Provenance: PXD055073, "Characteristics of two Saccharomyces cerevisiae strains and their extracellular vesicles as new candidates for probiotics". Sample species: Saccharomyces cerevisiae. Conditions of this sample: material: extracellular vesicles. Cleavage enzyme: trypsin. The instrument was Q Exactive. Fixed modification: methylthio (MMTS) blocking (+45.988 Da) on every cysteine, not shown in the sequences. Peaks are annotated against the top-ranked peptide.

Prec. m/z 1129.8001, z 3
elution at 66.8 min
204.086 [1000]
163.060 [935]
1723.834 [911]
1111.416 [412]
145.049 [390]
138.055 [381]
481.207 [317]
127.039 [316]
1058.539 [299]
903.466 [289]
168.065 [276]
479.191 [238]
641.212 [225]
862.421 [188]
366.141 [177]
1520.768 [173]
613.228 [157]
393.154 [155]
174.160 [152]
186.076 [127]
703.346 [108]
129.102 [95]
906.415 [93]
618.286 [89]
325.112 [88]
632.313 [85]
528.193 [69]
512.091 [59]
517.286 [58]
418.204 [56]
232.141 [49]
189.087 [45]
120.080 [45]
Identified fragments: nothing assigned
Best candidate: none found